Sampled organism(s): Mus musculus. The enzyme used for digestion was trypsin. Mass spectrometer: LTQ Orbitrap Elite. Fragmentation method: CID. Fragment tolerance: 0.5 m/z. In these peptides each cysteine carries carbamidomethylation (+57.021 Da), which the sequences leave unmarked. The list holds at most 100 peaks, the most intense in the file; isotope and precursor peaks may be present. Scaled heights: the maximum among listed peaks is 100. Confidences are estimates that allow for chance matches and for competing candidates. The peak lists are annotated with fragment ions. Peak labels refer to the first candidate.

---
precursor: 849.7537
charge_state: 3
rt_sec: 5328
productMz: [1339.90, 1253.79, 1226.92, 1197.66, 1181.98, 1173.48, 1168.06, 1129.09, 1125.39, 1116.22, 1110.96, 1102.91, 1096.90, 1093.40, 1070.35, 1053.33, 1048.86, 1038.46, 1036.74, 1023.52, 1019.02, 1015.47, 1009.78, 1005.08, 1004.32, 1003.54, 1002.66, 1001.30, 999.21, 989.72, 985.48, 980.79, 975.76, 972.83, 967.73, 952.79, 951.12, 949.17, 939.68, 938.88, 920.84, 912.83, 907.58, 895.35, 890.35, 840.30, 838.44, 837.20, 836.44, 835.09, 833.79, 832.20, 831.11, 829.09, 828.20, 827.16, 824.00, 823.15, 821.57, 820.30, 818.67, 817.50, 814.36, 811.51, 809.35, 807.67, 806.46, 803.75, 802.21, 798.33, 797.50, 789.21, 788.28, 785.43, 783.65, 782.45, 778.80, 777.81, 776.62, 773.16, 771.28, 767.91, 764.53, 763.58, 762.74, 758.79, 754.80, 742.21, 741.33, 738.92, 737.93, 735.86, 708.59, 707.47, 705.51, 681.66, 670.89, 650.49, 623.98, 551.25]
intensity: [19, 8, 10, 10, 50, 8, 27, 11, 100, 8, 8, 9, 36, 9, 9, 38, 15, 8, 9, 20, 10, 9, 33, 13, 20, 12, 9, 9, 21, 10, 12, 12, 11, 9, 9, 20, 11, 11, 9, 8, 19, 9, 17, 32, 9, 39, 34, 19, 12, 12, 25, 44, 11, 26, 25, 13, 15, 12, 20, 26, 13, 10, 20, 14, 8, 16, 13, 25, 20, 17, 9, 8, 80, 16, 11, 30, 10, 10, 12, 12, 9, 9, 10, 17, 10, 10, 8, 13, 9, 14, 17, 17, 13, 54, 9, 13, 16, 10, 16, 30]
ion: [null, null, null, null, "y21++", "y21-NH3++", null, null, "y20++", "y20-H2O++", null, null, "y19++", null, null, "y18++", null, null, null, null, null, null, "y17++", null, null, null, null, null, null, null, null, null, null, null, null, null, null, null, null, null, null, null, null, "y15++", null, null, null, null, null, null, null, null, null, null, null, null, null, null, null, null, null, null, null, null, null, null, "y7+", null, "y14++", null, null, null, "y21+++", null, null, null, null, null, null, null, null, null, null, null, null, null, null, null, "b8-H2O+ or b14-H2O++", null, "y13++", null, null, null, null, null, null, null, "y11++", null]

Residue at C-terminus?
The residue is arginine (R).

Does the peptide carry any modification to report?
No modifications to list.

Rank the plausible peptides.
1. GQLGSSNDWQLDPTELASKFTPR [confident, 99%]

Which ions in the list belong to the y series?
y7, y11, y13, y14, y15, y17, y18, y19, y20 and y21.